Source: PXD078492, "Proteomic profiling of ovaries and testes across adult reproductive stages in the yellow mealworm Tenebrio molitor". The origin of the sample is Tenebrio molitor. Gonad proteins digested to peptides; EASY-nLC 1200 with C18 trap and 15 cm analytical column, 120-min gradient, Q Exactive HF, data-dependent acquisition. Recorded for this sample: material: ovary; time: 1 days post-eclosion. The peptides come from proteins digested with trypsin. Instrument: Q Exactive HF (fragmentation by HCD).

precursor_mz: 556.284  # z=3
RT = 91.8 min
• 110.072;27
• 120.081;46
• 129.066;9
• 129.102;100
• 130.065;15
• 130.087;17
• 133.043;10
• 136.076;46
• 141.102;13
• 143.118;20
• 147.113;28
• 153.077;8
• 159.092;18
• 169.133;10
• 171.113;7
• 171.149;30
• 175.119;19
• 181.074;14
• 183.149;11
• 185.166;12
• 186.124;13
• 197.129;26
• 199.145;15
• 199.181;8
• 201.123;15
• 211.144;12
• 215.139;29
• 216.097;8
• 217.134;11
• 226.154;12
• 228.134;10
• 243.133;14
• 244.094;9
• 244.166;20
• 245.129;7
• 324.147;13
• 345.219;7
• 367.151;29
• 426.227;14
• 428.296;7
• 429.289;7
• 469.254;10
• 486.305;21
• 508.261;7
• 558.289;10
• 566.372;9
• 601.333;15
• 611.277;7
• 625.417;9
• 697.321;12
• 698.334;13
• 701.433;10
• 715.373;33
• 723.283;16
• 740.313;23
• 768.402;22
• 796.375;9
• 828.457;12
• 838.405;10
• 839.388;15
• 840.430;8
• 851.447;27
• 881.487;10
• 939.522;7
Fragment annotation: 147.113 y1, 244.166 y2, 429.289 y4, 486.305 y5, 601.333 y6, 715.373 y7, 828.457 y8, 181.074 b1, 367.151 b2, 611.277 b4, 740.313 b5, 839.388 b6, 129.102 y1-H2O, 130.087 y1-NH3, 226.154 y2-H2O, 153.077 a1, 110.072 H immonium, 120.081 F immonium, 159.092 W immonium
Leading candidate: [Carbamyl]-HWPFEVLNDGGKPK
Estimated confidence: 85%
Alternative assignments: other (confidence 15%)
Modifications: carbamylation on the N-terminus
Molecular formula: C77H111N21O21
Explained intensity: 42%
Cleavages seen: 11 of 13
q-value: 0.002
Source protein: Heat shock 70 kDa protein cognate 4 (GEV33_012327, A0A8J6H9Z3)
Residues: 543-556
Taxon: Tenebrio molitor
Order not fixed by the main ion series: P3-F4, G11-K12